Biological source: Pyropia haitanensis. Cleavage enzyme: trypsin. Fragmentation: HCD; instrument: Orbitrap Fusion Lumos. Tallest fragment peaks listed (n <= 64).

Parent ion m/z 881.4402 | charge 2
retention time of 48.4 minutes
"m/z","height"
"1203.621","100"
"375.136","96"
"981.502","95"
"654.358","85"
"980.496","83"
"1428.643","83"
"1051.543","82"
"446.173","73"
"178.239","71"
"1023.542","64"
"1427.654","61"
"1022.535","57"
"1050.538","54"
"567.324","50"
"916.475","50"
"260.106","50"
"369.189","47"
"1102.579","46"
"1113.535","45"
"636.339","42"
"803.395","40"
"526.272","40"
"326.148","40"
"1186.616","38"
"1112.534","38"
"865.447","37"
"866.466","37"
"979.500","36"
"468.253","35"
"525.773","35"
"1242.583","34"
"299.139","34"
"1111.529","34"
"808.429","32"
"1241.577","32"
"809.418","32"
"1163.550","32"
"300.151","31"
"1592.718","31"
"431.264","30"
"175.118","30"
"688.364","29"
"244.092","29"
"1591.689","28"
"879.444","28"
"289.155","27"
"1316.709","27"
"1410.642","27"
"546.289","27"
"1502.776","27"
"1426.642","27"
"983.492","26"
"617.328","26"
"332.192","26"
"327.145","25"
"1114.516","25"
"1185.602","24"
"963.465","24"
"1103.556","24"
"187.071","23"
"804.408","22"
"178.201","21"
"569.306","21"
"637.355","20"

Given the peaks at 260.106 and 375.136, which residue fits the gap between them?
The spacing comes out at 115.030. That corresponds to aspartate (D), residue mass 115.027.

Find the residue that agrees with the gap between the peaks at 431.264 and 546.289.
A difference of 115.025 is observed; it matches aspartate (D), residue mass 115.027.

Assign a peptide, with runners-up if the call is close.
MQDAITSVIN[+0.9840]AADVQGK
Assignment confidence: near certain
Other possibilities: none found

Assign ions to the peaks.
y12 at 1203.621; b3 at 375.136; b4 at 446.173; y9 at 916.475; b2 at 260.106; y11 at 1102.579; y8 at 803.395; y4 at 431.264; y7 at 688.364; y13 at 1316.709; y5 at 546.289; y15 at 1502.776; y6 at 617.328; y3 at 332.192; y12-H2O at 1185.602

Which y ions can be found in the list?
y3, y4, y5, y6, y7, y8, y9, y11, y12, y13 and y15.